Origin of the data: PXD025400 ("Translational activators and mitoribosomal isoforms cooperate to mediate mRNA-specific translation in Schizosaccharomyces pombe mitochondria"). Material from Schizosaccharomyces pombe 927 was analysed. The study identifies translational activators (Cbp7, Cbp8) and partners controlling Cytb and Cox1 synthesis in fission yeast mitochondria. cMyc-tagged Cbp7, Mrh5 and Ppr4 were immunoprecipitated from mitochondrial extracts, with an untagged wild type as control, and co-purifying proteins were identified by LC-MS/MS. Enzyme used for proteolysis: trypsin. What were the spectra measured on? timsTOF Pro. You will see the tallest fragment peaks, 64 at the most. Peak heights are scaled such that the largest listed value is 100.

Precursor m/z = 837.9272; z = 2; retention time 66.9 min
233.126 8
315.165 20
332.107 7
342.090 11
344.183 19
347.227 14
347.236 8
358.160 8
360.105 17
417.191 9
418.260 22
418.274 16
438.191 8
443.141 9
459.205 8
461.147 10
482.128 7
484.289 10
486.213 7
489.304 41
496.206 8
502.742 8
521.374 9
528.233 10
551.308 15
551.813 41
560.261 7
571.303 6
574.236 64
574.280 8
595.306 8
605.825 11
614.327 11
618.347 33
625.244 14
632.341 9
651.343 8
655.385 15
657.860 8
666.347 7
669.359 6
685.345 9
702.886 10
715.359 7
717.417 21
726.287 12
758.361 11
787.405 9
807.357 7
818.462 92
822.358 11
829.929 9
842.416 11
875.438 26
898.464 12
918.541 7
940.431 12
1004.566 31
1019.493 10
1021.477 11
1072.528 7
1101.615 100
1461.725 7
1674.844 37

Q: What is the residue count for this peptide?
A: Number of residues: 16.

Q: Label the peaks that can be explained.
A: 347.23 = y3, 418.26 = y4, 489.30 = y5, 618.35 = y6, 717.42 = y7, 818.46 = y8, 1004.57 = y10, 1101.62 = y11, 551.31 = y11²⁺, 666.35 = y13²⁺, 787.41 = y15²⁺, 344.18 = b3, 459.21 = b4, 574.24 = b5, 940.43 = b9-H2O, 1674.84 = precursor, 358.16 = LED internal, 360.11 = EDD internal

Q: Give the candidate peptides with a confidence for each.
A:
  TLEDDPSVTVEAASLK (99%)

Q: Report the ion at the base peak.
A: The identity of the m/z 1101.615 peak is y11: the last 11 residues (PSVTVEAASLK), charge 1+.

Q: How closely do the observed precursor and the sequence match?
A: Error in ppm: +2.3 (calculated m/z 837.9253).